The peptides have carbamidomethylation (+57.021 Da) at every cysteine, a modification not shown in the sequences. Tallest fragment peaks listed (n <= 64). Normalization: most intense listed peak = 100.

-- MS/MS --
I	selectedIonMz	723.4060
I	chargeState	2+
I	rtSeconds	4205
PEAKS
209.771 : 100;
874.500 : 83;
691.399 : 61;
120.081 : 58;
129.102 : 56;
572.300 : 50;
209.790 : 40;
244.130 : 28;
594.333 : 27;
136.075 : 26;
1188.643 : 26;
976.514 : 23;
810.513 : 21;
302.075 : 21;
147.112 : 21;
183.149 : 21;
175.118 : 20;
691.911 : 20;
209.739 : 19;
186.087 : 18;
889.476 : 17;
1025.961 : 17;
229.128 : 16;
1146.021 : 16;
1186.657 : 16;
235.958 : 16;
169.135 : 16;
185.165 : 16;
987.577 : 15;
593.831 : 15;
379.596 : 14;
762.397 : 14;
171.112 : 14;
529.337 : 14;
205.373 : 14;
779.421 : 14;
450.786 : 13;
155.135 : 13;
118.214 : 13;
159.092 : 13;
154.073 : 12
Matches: {"KDSQIPVLM(+15.99)LSAK": "highly likely"}
Mods: oxidation on M9
Elemental formula: C63H112N16O20S
Calculated monoisotopic mass: 1444.7960 Da
Precursor mass error: +1.0 ppm
Intensity explained: 30%
Bond coverage: 4 of 12
Fragment matches: y1-H2O = 129.102; y1 = 147.112; b2 = 244.130; b5 = 572.300; prec-CH4SO²⁺ = 691.399; y8 = 874.500; y9 = 987.577

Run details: Conditions of this sample: organism: Liquorilactobacillus hordei; strain: TMW 1.1822; material: whole culture cells; treatment: none (single culture); time: 10 hour; medium: water kefir medium. Proteolytic enzyme: trypsin. MS2 spectra: HCD, acquired on Q Exactive HF.